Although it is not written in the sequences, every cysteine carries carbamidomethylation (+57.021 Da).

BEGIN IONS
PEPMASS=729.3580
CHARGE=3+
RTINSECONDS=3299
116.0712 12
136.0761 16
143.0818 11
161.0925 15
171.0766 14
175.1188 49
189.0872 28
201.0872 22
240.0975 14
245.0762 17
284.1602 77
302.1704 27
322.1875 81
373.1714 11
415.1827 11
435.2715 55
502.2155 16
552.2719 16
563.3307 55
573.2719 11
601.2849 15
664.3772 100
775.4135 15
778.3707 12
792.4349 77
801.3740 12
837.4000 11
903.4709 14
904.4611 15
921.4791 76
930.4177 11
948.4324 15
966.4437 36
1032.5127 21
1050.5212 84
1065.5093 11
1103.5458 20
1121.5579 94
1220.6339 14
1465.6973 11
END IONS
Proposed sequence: STLYSGLDEVAEEQTQLFR [very high]
Elemental formula: C95H148N24O35
Error: -0.8 ppm
Protein: Cyclic AMP-dependent transcription factor ATF-6 beta (ATF6B, Q99941)
Residues: 32-50
Observed mass: 2185.052 Da
Order not fixed by the main ion series: S1-T2, Y4-S5, G6-D8
Fragment matches: y5 at 664.38, y9 at 1121.56, y8 at 1050.52, y2 at 322.19, b3-H2O at 284.16, y6 at 792.43, y7 at 921.48, y3 at 435.27, y4 at 563.33, y1 at 175.12, b9 at 966.44, b2 at 189.09, b3 at 302.17, internal AE at 201.09, y8-H2O at 1032.51, y9-H2O at 1103.55, internal DE at 245.08, Y immonium at 136.08, b5 at 552.27, y6-NH3 at 775.41, y7-NH3 at 904.46, a2 at 161.09, b9-H2O at 948.43, y7-H2O at 903.47, y10 at 1220.63, b2-H2O at 171.08, internal SGLD at 373.17, b8 at 837.40, b10 at 1065.51, internal GLDE at 415.18

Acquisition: The sample was obtained from Homo sapiens. Ion dissociation was performed by HCD.